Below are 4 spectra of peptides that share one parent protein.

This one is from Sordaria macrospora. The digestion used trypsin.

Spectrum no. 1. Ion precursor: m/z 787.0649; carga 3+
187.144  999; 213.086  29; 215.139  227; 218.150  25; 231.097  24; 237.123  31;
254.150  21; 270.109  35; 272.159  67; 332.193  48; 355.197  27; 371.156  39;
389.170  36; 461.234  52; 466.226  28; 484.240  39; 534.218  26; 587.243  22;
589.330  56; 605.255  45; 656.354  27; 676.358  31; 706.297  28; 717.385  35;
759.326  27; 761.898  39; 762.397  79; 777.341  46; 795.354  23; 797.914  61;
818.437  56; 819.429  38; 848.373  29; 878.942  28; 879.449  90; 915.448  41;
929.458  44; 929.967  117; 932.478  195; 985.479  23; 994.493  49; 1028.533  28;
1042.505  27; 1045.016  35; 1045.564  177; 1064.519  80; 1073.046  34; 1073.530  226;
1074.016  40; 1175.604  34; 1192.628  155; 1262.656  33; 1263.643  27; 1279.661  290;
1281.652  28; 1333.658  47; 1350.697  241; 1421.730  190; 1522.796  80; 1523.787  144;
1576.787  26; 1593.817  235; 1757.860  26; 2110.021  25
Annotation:
y2 +AK	218.15
y3 +N	332.19
y4 +E	461.23
y5 +K	589.33
y6 +Q	717.39
y7 +T	818.44
y8 +N	932.48
y9 +L	1045.56
y10 +F	1192.63
y11 +S	1279.66
y12 +A	1350.70
y13 +A	1421.73
y14 +T	1522.80
y14++	761.90
y15 +A	1593.82
y16++ +Y	878.94
y17++ +T	929.46
b2 +TL	215.14
b3 +G	272.16
y8-NH3	915.45
y9-NH3	1028.53
y10-NH3	1175.60
y12-NH3	1333.66
y15-NH3	1576.79
y18-NH3++	985.48
y20-NH3++	1064.52
b3-H2O	254.15
b4-H2O	355.20
b5-H2O	484.24
a2	187.14
internal TE-H2O	213.09
internal TE	231.10
y14 13C	1523.79
Top candidate: TLGTETYATAASFLNTQKENAK
Assignment confidence: 99%

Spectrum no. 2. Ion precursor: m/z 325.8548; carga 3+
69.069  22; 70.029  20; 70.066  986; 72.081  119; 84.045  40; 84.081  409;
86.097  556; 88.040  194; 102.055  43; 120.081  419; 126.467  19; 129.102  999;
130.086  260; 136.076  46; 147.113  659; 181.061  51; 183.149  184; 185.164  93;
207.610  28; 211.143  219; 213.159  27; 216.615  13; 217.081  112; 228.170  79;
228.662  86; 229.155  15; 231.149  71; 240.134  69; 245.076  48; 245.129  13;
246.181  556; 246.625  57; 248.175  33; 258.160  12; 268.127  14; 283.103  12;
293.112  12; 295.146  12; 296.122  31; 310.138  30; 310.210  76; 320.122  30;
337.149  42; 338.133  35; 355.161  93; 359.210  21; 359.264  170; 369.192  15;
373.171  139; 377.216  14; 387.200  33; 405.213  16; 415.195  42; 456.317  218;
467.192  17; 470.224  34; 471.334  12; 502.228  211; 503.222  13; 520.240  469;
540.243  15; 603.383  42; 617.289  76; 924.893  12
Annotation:
y1 +K	147.11
y2 +V	246.18
y3 +I	359.26
y4 +P	456.32
y4++	228.66
y5 +F	603.38
b2 +DE	245.08
b3 +K	373.17
b4 +F	520.24
b5 +P	617.29
y1-H2O	129.10
y1-NH3	130.09
y2-H2O	228.17
y2-NH3	229.16
b3-H2O	355.16
b4-H2O	502.23
a1	88.04
a2	217.08
internal PI-CO	183.15
internal IV-CO	185.16
internal PI	211.14
internal IV	213.16
internal FP	245.13
internal PIV	310.21
internal EKF-H2O	387.20
internal EKF	405.21
Imm-P	70.07
Imm-V	72.08
Imm-E-H2O	84.05
Imm-K-NH3	84.08
Imm-L/I	86.10
Imm-E	102.06
Imm-F	120.08
Top candidate: DEKFPIVK
Assignment confidence: 99%

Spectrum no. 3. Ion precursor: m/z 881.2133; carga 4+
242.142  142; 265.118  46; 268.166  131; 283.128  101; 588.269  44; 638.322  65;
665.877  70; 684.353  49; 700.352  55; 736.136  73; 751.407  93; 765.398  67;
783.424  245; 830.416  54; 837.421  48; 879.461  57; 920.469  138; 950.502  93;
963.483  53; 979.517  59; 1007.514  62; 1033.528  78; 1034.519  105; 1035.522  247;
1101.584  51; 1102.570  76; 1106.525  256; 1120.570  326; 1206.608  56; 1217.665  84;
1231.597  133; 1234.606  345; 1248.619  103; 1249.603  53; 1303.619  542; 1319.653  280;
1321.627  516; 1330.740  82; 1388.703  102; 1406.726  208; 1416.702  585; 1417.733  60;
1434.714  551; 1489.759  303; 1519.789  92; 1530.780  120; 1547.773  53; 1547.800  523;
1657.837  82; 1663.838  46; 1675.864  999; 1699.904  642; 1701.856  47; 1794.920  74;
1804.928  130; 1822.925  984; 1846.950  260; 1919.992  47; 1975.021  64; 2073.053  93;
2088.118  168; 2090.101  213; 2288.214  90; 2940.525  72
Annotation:
y2 +TY	283.13
y9	1033.53
y10 +S	1120.57
y11 +Q	1248.62
y12 +A	1319.65
y14 +GL	1489.76
y16 +PI	1699.90
y17 +F	1846.95
y18 +Q	1975.02
y19 +I	2088.12
y21 +SI	2288.21
b6	684.35
b7 +V	783.42
b8 +H	920.47
b9 +D	1035.52
b11 +AQ	1234.61
b12 +S	1321.63
b13 +I	1434.71
b14 +I	1547.80
b15 +Q	1675.86
b16 +F	1822.93
b17 +P	1919.99
b19 +IG	2090.10
b27	2940.53
y2-H2O	265.12
y7-H2O	830.42
y11-NH3	1231.60
y18-NH3++	979.52
b12-H2O	1303.62
b13-H2O	1416.70
b14-NH3	1530.78
b14-H2O++	765.40
b15-H2O	1657.84
b16-H2O	1804.93
b19-NH3	2073.05
a9	1007.51
a11	1206.61
a13	1406.73
internal PIG	268.17
Top candidate: KPTDELVHDAQSIIQFPIGLAQSGKEHVLSTY
Assignment confidence: 99%

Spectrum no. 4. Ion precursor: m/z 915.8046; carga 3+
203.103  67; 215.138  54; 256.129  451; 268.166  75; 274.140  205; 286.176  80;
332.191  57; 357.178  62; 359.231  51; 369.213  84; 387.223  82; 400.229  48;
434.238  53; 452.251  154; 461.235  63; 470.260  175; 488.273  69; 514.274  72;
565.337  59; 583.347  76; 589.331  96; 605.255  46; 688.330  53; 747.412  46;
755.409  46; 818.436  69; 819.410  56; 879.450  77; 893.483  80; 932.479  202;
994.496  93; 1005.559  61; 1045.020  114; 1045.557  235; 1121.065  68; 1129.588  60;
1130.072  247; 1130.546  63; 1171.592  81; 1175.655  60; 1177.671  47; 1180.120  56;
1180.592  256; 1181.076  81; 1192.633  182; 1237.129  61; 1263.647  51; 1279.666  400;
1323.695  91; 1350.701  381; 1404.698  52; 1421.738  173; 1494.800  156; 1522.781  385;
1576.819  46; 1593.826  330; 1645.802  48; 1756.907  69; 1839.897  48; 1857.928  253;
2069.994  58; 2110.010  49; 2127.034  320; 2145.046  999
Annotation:
y3 +NAK	332.19
y4 +E	461.24
y5 +K	589.33
y7 +TQ	818.44
y8 +N	932.48
y9 +L	1045.56
y10 +F	1192.63
y11 +S	1279.67
y12 +A	1350.70
y13 +A	1421.74
y14 +T	1522.78
y15 +A	1593.83
y17 +TY	1857.93
y20 +GTE	2145.05
b2 +TT	203.10
b3 +A	274.14
b4 +L	387.22
b5 +T	488.27
y20-H2O	2127.03
y21-NH3++	1121.07
y24-NH3++	1263.65
b3-H2O	256.13
b4-H2O	369.21
b5-H2O	470.26
b6-H2O	583.35
a4	359.23
internal LT	215.14
internal TAL-H2O	268.17
internal TAL	286.18
Top candidate: TTALTLGTETYATAASFLNTQKENAK
Assignment confidence: 99%

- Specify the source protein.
  CAP20 protein (SMACR_08248, A0A8S8ZSI2).

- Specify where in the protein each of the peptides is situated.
  DEKFPIVK (97-104), KPTDELVHDAQSIIQFPIGLAQSGKEHVLSTY (105-136), TTALTLGTETYATAASFLNTQKENAK (157-182), TLGTETYATAASFLNTQKENAK (161-182).

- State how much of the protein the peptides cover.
  They cover 34% of the protein, 66 of its 192 residues.